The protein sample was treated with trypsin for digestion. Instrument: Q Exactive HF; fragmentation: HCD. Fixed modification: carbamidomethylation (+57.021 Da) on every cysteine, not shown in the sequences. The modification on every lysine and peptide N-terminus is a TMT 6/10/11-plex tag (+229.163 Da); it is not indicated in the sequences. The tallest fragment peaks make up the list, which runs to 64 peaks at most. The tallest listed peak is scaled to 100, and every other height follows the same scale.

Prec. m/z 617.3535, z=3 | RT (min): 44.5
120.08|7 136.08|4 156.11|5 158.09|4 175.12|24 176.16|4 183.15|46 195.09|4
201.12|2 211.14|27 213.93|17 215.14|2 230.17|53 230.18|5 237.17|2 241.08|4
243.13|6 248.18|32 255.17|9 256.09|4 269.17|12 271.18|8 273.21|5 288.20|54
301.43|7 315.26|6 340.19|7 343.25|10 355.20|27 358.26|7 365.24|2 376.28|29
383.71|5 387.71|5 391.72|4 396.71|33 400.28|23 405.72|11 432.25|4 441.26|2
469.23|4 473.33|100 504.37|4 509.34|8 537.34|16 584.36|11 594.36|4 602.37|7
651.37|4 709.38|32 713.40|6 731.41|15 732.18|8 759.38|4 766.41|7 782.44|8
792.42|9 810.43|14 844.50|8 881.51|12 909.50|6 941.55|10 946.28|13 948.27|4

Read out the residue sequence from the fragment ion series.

The precursor's neutral mass is 1849.039 Da, given m/z 617.3535 and charge 3+.

Start at 19.018 (water plus a proton) and follow the y series from the C-terminus:
y1 376.28: +357.26 = K(+229.16)
y2 473.33: +97.05 = P
y3 602.37: +129.04 = E
y4 731.41: +129.04 = E
y5 844.50: +113.09 = L/I
y6 941.55: +97.05 = P
Subtracting the last y ion from MH+: 908.50 = unidentified residues

b ions: N-terminus first, starting mass one proton (1.007):
b1 343.25: +342.24 = L/I with the terminal +229.16
b2 400.28: +57.03 = G
b3 537.34: +137.06 = H
b4 594.36: +57.02 = G
b5 709.38: +115.02 = D
b6 810.43: +101.05 = T
b7 909.50: +99.07 = V

Record: peptide LGHGDTVPLEEPK, matched; mass 1849.035 Da, calculated. The mass differences alone cannot distinguish L from I.

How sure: 99%
Annotated peaks: internal PL-CO = 183.15 | internal GH = 195.09 | internal TV = 201.12 | internal PL = 211.14 | internal LE-CO = 215.14 | cleaved tag = 230.17 | y2^2 = 237.17 | internal LE = 243.13 | b3^2 = 269.17 | a1 = 315.26 | internal PLE = 340.19 | b1 = 343.25 | b5^2 = 355.20 | y1-H2O = 358.26 | y1 = 376.28 | b6-H2O^2 = 396.71 | b2 = 400.28 | b6^2 = 405.72 | internal PLEE = 469.23 | y2 = 473.33 | a3 = 509.34 | b3 = 537.34 | y3-H2O = 584.36 | b4 = 594.36 | y3 = 602.37 | b5 = 709.38 | y4-H2O = 713.40 | y4 = 731.41 | a6 = 782.44 | b6-H2O = 792.42 | b6 = 810.43 | y5 = 844.50 | a7 = 881.51 | b7 = 909.50 | y6 = 941.55